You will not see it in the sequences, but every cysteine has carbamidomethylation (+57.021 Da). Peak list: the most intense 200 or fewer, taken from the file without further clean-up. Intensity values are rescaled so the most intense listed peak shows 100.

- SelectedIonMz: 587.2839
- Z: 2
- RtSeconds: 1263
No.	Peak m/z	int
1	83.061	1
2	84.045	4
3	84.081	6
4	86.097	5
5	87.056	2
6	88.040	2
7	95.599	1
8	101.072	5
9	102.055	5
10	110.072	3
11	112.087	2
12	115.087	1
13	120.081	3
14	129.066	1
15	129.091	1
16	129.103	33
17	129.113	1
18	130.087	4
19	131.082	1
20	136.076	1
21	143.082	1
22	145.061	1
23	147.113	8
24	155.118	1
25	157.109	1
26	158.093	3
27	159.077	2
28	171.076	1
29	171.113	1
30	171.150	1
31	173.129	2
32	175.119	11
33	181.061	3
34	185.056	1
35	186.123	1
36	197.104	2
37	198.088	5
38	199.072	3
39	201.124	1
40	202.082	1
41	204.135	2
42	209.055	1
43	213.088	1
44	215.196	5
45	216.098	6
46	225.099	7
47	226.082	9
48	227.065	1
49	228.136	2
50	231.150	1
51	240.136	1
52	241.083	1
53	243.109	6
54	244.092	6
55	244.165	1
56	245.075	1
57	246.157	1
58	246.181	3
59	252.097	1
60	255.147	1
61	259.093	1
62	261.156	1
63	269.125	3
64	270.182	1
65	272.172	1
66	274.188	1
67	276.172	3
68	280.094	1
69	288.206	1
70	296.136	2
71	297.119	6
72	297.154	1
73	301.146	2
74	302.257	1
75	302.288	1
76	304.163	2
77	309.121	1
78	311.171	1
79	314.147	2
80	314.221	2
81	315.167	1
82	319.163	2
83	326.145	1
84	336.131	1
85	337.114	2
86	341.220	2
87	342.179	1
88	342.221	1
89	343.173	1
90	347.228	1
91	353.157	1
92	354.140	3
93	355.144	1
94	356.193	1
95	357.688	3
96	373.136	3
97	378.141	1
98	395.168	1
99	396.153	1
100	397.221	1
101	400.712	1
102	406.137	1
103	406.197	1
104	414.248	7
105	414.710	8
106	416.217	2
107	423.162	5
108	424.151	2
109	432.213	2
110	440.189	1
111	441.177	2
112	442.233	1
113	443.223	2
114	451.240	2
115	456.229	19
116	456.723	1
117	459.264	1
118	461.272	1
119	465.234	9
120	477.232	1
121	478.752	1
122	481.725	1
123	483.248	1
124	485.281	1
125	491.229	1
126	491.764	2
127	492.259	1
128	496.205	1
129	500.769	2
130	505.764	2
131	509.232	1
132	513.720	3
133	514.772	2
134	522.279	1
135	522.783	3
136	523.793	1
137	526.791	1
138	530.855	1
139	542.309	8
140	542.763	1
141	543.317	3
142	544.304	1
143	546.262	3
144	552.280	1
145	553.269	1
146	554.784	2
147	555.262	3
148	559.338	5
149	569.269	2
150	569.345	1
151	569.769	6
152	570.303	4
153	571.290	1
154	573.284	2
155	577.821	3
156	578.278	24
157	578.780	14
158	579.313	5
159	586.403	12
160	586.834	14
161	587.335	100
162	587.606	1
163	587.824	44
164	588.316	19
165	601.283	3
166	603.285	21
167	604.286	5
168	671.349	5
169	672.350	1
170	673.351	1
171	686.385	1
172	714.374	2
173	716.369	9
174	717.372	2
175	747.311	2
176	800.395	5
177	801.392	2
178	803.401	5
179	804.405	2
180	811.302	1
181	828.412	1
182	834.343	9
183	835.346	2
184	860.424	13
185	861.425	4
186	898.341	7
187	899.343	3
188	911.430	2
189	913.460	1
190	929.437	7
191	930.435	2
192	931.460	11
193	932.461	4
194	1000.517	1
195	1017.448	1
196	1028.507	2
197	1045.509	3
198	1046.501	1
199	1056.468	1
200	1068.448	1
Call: QNAGSLGNQER (99%)
Mods: none | Molecular formula: C45H76N18O19 | Theoretical neutral mass: 1172.5534 Da | Intensity explained: 28% | Backbone bonds with an ion: 9 of 10 | Protein's organism: Ectocarpus siliculosus | Order not shown by the fragments: N8-Q9
Fragment assignments: y1 +R 175.119, y2 +E 304.163, y4 +NQ 546.262, y5 +G 603.285, y6 +L 716.369, y7 +S 803.401, y8 +G 860.424, y9 +A 931.460, y10 +N 1045.509, b2 +QN 243.109, b3 +A 314.147, b6 +GSL 571.290, y1-H2O 157.109, y1-NH3 158.093, b2-H2O 225.099, b2-NH3 226.082, b3-H2O 296.136, b3-NH3 297.119, b4-H2O 353.157, b4-NH3 354.140, b5-H2O 440.189, b5-NH3 441.177, b6-H2O 553.269, a1 101.072, p-H2O++ 578.278, int(AGS-H2O) 198.088, int(AGS) 216.098, int(GSLG) 315.167, imm E-H2O 84.045, imm L/I 86.097, imm N 87.056, imm E 102.055, imm R-NH3 112.087, imm R 129.113, b4-NH3 isotope 355.144, p-H2O++ isotope 578.780, y5 isotope 604.286, y6 isotope 717.372, y7 isotope 804.405, y8 isotope 861.425, y9 isotope 932.461

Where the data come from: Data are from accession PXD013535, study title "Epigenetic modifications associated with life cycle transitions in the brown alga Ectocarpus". Origin (species): Ectocarpus siliculosus. Conditions of this sample: strain: Ec32; material: histones from isolated nuclei; extract: acid-extracted histones, SDS-PAGE gel band, protease digest. The sample was digested using trypsin. The measurements used Q Exactive HF-X as the mass spectrometer and HCD for fragmentation.